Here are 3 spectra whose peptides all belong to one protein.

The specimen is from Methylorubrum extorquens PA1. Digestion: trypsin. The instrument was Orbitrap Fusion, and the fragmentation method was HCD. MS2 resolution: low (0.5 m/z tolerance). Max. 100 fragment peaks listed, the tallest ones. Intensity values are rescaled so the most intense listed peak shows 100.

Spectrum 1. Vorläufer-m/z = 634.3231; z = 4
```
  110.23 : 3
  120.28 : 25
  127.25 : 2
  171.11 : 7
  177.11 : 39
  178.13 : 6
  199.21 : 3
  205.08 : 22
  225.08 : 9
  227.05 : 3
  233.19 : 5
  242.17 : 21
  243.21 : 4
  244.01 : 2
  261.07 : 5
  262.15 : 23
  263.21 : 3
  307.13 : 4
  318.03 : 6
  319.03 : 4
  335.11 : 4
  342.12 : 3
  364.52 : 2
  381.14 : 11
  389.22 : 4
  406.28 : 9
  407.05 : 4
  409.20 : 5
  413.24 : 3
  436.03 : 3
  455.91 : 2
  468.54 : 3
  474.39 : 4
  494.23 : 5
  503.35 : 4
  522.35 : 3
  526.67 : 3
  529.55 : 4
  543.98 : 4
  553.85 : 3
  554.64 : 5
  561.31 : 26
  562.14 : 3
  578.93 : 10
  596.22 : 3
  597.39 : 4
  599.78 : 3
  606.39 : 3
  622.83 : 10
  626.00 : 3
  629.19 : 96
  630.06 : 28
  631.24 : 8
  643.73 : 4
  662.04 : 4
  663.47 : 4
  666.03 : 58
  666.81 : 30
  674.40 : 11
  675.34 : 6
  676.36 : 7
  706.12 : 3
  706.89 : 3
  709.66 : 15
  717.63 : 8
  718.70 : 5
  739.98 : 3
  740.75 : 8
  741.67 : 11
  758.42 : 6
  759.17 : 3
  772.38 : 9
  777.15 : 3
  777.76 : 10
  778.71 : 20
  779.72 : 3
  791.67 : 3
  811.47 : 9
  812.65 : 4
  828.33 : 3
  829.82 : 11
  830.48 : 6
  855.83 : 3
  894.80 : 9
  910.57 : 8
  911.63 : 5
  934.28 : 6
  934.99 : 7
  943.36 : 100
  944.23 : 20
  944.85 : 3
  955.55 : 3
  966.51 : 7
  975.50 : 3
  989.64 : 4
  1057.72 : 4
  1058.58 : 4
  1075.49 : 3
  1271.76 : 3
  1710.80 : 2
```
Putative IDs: {"GFGFIQPEDGSKDVFVHISAVER": "almost certain"}
Peak identities:
474.39  y4+
561.31  y5+
674.40  y6+
811.47  y7+
406.28  y7++
910.57  y8+
455.91  y8++
578.93  y10++
1271.76  y11+
772.38  y14++
829.82  y15++
894.80  y16++
943.36  y17++
629.19  y17+++
709.66  y19+++
777.76  y21+++
205.08  b2+
262.15  b3+
409.20  b4+
522.35  b5+
177.11  a2+
381.14  a4+
666.03  y18-H2O+++ or y18-NH3+++
110.23  imm H
120.28  imm F
562.14  y5+ M+1
675.34  y6+ M+1
812.65  y7+ M+1
911.63  y8+ M+1

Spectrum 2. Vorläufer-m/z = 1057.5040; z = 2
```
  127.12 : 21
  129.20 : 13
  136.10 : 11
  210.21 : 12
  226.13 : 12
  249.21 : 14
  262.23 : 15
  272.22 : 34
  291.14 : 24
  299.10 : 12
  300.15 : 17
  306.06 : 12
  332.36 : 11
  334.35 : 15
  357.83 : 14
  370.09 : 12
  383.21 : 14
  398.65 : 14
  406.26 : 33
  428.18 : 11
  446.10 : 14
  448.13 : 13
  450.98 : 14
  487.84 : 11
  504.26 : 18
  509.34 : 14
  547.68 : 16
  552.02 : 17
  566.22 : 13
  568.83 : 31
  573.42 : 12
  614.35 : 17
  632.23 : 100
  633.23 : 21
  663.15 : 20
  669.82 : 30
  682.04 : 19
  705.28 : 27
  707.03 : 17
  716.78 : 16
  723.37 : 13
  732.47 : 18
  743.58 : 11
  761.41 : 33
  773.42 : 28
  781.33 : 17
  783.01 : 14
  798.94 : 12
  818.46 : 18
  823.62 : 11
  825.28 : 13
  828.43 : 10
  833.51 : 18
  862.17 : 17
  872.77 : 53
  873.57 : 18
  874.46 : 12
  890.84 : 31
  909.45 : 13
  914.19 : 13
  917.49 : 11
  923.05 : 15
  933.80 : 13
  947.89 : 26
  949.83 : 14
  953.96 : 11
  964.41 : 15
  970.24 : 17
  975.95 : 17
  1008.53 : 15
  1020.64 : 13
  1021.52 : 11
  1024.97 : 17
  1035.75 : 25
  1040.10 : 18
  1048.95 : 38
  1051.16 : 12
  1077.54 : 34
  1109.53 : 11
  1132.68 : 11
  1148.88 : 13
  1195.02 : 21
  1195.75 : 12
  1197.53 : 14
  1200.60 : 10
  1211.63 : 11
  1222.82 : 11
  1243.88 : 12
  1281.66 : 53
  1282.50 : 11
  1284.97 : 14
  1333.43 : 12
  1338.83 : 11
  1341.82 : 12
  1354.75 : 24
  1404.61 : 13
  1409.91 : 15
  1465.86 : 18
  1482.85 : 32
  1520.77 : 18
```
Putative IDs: {"WFNEQKGFGFIQPEDGSK": "almost certain"}
Peak identities:
291.14  y3+
406.26  y4+
632.23  y6+
1020.64  y9+
1077.54  y10+
1281.66  y12+
1409.91  y13+
890.84  y16++
334.35  b2+
448.13  b3+
705.28  b5+
833.51  b6+
1354.75  b11+
1482.85  b12+
129.20  y1-H2O+
614.35  y6-H2O+
1520.77  y14-NH3+
306.06  a2+
1048.95  precursor-H2O++
633.23  y6+ M+1
1021.52  y9+ M+1
1282.50  y12+ M+1

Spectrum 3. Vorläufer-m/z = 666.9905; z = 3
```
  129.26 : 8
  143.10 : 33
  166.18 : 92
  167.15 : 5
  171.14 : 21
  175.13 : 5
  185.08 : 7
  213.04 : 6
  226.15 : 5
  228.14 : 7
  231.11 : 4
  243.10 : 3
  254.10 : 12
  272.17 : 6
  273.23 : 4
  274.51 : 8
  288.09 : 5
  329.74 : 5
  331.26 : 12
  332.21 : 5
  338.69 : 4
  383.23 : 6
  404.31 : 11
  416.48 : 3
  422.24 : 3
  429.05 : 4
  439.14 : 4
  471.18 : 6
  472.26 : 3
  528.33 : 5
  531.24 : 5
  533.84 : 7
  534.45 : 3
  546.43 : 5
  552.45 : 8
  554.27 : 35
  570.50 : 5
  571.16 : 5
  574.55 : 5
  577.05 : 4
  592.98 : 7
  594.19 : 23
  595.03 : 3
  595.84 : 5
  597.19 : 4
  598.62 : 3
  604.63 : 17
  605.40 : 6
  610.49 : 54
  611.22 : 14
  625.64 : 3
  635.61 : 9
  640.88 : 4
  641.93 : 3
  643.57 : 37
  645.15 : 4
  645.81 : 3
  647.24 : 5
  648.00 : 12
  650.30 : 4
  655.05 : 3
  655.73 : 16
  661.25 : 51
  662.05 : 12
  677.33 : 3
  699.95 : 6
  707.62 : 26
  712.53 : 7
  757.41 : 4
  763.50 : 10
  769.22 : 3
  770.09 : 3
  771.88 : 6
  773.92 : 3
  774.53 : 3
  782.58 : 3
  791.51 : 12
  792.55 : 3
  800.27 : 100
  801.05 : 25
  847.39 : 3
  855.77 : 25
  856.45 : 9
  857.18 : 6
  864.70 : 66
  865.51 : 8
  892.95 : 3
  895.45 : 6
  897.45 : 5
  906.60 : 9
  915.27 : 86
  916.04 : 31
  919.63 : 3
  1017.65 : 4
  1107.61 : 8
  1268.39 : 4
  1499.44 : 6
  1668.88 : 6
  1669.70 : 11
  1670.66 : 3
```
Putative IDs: {"GLTEGQKVSYEMETDRR": "almost certain"}
Peak identities:
175.13  y1+
331.26  y2+
166.18  y2++
404.31  y6++
594.19  y9++
643.57  y10++
707.62  y11++
800.27  y13++
864.70  y14++
915.27  y15++
610.49  y15+++
648.00  y16+++
171.14  b2+
272.17  b3+
1668.88  b15+
254.10  b3-H2O+
383.23  b4-H2O+
143.10  a2+
604.63  y15-H2O+++ or y15-NH3+++
855.77  y14-H2O++ or y14-NH3++
661.25  precursor-H2O+++

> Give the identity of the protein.
Cold-shock protein (cspE, A0A1S1P5F5).

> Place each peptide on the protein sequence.
WFNEQKGFGFIQPEDGSK (8-25), GFGFIQPEDGSKDVFVHISAVER (14-36), GLTEGQKVSYEMETDRR (41-57).

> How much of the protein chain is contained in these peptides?
Covered: 46 of 69 residues = 67%.